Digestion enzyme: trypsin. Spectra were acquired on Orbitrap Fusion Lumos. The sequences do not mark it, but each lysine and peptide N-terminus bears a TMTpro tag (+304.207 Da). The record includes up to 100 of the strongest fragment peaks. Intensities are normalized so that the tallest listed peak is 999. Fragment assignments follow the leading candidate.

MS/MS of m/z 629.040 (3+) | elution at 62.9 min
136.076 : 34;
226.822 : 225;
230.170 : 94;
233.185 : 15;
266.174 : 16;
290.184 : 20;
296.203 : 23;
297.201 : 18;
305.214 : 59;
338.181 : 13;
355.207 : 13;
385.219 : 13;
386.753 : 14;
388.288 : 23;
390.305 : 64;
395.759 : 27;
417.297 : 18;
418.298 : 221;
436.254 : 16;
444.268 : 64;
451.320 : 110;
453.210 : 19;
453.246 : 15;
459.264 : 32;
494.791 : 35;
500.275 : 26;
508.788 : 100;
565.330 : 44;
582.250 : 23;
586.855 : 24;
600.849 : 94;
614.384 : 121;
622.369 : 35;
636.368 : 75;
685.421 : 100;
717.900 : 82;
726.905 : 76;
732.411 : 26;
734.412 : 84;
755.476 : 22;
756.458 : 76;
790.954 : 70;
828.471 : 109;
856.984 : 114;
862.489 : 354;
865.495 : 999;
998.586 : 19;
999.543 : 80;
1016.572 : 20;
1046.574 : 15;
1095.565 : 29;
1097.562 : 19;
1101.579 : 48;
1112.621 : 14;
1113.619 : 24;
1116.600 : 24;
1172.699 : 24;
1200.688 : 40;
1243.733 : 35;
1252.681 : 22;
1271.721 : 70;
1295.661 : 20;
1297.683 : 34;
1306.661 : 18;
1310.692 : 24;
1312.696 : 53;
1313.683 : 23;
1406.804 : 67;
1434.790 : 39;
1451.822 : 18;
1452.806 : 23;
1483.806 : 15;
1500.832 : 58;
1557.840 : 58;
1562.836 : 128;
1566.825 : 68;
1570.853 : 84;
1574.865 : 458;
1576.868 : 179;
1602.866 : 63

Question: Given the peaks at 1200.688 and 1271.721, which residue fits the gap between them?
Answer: The gap amounts to 71.033; the matching residue is alanine (A) at residue mass 71.037.

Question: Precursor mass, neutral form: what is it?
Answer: Take the m/z, subtract 1.00728, multiply what remains by 3, and you get 1884.098 Da.

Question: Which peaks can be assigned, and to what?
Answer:
m/z 136.076: imm Y
m/z 305.214: intact tag
m/z 355.207: int(PTR)
m/z 386.753: b4^2
m/z 390.305: a1
m/z 418.298: b1
m/z 444.268: b5^2
m/z 451.320: y1
m/z 500.275: b6-17^2
m/z 508.788: b6^2
m/z 565.330: b7^2
m/z 600.849: b8^2
m/z 614.384: y2
m/z 636.368: b9^2
m/z 685.421: y3
m/z 717.900: b10^2
m/z 734.412: y10^2
m/z 755.476: b4-17
m/z 756.458: y4
m/z 998.586: y6
m/z 999.543: b6-17
m/z 1016.572: b6
m/z 1112.621: b7-17
m/z 1113.619: y7
m/z 1172.699: a8
m/z 1200.688: b8
m/z 1243.733: a9
m/z 1252.681: y8-17
m/z 1271.721: b9
m/z 1406.804: a10
m/z 1434.790: b10

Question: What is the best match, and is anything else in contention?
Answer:
1) LPTRDELAAYK 0.99

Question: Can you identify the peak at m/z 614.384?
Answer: The peak at m/z 614.384 is assigned to y2, which represents the last 2 residues (YK), charge 1+.

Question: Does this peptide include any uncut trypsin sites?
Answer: 1 skipped, after R4.